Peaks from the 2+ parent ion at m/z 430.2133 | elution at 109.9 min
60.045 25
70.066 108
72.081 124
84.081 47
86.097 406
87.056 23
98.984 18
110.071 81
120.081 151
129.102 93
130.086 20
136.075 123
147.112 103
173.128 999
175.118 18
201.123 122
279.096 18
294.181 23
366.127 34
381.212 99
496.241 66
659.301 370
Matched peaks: a2 (173.128), Imm-L/I (86.097), y5 (659.301), Imm-F (120.081), Imm-Y (136.075), b2 (201.123), y1 (147.112), y3 (381.212), y1-H2O (129.102), y4 (496.241), Imm-K-NH3 (84.081), YDS internal (366.127), a1 (60.045), y2 (294.181), y1-NH3 (130.086), YD internal (279.096)
Sequences that fit:
1) SLYDSFK [0.99]
Theoretical neutral mass: 858.4123 Da; Error: -0.3 ppm; Explained intensity: 88%; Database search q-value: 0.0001; Protein match: 3-hydroxyisobutyryl-CoA hydrolase (PP_3491, Q88H70); Order not fixed by the main ion series: S1-L2

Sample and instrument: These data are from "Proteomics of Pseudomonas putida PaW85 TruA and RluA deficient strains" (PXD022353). Organism of origin: Pseudomonas putida KT2440. Protein digestion was performed with trypsin. Acquired on LTQ Orbitrap XL.